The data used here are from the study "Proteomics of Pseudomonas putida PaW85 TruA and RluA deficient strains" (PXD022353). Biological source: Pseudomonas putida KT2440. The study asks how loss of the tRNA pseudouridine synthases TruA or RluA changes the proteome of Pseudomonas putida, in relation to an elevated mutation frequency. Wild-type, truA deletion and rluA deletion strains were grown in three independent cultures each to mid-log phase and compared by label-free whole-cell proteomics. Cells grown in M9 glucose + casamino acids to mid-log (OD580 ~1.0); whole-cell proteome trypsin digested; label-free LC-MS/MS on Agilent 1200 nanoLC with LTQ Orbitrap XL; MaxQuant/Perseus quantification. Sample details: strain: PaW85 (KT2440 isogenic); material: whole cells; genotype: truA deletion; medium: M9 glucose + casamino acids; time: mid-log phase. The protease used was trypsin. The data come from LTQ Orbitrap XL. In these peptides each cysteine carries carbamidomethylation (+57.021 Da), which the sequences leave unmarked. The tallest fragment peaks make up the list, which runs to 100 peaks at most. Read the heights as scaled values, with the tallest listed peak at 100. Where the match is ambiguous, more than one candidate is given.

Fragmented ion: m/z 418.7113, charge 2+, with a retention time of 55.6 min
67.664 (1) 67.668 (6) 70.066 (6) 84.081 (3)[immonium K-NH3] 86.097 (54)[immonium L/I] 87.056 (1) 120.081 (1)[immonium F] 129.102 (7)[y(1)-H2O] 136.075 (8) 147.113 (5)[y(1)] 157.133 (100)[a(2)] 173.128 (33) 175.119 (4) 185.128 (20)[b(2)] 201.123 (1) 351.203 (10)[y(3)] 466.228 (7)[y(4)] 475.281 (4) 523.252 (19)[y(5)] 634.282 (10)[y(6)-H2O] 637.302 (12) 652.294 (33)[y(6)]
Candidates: {"AIEGN(deam)GFK": "secure"}
Modifications: deamidation on N5 | Matched intensity: 78% | Cleavages seen: 5 of 7 | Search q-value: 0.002 | Order not shown by the fragments: A1-I2, G6-F7